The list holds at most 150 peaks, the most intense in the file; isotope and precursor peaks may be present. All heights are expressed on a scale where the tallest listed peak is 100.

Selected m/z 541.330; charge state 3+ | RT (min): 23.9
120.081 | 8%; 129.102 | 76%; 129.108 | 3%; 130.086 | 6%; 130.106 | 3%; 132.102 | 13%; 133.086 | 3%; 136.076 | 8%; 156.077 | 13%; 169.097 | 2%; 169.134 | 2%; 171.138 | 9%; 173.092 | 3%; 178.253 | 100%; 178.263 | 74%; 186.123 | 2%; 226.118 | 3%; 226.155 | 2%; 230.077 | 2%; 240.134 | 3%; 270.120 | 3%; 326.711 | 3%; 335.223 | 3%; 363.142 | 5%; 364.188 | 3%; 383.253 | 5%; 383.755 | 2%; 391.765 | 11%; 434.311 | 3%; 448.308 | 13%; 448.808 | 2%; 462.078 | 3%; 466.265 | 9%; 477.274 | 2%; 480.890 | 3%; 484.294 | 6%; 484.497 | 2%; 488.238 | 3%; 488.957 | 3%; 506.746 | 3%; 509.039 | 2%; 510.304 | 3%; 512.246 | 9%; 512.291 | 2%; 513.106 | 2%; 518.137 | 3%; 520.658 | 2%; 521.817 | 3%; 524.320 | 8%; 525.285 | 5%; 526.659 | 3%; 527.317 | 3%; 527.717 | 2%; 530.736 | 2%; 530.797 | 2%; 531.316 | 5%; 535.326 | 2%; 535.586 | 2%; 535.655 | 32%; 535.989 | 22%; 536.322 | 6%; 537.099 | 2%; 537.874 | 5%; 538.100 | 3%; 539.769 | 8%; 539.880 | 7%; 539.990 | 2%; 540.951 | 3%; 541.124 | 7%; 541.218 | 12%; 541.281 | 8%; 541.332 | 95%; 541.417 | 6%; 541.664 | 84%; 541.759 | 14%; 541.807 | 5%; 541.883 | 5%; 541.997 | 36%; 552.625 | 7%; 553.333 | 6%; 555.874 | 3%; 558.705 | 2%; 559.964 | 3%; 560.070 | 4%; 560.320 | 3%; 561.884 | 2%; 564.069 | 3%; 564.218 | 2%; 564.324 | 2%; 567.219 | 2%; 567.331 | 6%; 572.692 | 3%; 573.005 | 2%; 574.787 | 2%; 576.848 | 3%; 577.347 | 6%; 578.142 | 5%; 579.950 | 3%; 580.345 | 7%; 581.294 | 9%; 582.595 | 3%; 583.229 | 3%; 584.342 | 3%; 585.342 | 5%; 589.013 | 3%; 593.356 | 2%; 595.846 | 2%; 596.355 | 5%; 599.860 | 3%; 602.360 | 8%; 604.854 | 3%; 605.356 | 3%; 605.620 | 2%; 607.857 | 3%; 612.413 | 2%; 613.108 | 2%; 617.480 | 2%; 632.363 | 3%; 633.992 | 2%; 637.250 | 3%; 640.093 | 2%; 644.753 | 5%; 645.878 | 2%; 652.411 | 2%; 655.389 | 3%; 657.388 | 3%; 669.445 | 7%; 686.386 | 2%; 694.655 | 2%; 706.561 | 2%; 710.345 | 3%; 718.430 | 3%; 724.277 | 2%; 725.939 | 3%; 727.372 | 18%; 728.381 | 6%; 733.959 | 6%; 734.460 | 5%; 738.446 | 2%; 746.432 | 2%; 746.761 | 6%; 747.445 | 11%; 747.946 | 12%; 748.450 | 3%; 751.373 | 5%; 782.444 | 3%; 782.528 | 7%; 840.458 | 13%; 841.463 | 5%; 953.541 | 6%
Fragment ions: 156.077 y1 | 270.120 y2 | 512.246 y4 | 727.372 y6 | 364.188 y6++ | 840.458 y7 | 953.541 y8 | 477.274 y8++ | 747.445 y13++ | 186.123 b2 | 669.445 b6 | 335.223 b6++ | 782.528 b7 | 391.765 b7++ | 448.308 b8++ | 555.874 b10++ | 612.413 b11++ | 733.959 b13++ | 710.345 y6-NH3 | 645.878 y11-H2O++ | 738.446 y13-H2O++ | 169.097 b2-NH3 | 524.320 b5-NH3 | 652.411 b6-NH3 | 326.711 b6-NH3++ | 383.253 b7-NH3++ | 535.326 precursor-H2O+++ | 535.655 precursor-NH3+++ | 541.332 precursor+++ | 383.755 b7-NH3++ isotope | 448.808 b8++ isotope | 535.989 precursor-NH3+++ isotope | 536.322 precursor-NH3+++ 2nd isotope | 541.664 precursor+++ isotope | 728.381 y6 isotope | 734.460 b13++ isotope | 747.946 y13++ isotope | 748.450 y13++ 2nd isotope | 841.463 y7 isotope
Sequence: KGKNIKIISKIENH
Match confidence: 0.99
Formula: C72H128N22O20 | Explained intensity: 38% | Bond coverage: 9 of 13 | Protein: Pyruvate kinase PKM (PKM, P14618) | Organism: Homo sapiens | Stretches of unproven order: K3-K6, S9-K10

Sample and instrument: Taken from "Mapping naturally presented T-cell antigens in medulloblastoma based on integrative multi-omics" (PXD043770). The material is from Homo sapiens. Tissue lysed in CHAPS buffer; HLA-I (W6/32) and HLA-II (Tü39/L243) immunoaffinity purification, TFA elution, ultrafiltration; some ZipTip C18 desalted, others direct injection; label-free DDA on Orbitrap Fusion Lumos. Sample details: material: brain tumor tissue; clinical group: medulloblastoma; extract: HLA class II immunoprecipitation (Tü39 and L243). The peptides went into the measurement without being digested by a protease. How were the spectra acquired? On Orbitrap Fusion Lumos, using HCD.